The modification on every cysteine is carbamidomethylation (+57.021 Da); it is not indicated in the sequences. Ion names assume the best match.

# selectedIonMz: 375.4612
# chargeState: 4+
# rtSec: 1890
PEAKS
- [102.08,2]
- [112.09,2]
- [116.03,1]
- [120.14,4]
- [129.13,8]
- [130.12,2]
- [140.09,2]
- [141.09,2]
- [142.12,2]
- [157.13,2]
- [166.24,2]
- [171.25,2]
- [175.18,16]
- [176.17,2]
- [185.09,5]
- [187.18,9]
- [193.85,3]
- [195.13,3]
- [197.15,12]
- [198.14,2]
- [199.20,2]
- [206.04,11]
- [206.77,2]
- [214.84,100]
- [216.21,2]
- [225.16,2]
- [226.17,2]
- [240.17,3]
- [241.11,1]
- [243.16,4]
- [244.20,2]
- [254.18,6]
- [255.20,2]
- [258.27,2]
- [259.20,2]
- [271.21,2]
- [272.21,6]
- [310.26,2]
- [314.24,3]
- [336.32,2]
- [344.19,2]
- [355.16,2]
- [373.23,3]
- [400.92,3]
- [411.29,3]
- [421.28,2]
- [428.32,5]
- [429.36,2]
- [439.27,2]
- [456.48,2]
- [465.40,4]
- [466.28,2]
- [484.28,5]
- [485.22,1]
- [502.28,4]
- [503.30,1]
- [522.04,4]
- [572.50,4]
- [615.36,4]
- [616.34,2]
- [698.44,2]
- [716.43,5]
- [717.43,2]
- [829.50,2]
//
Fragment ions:
y1 +R	175.18
y3 +PR	428.32
y3^2	214.84
y6^2 +EKD	400.92
y7^2 +E	465.40
y8^2 +L	522.04
y9^2 +T	572.50
b2 +EL	243.16
y2-NH3	314.24
y3-NH3	411.29
b2-H2O	225.16
b4-H2O	439.27
y3 iso1	429.36
Proposed sequence: ELLTLEEKDPRR (near certain)
Modified residues: none | Calculated monoisotopic mass: 1497.8151 Da | Intensity explained: 49% | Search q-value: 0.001 | Protein: Ribosomal protein RPS9 (TGRH88_062360, A0A7J6JUT1) | Precursor neutral mass: 1497.816 Da | Stretches of unproven order: E1-L2, E7-D9, P10-R11

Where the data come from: The sample is from Toxoplasma gondii. The digest was prepared with trypsin. The instrument was Orbitrap Eclipse. Expect fragment mass errors of up to 0.5 m/z.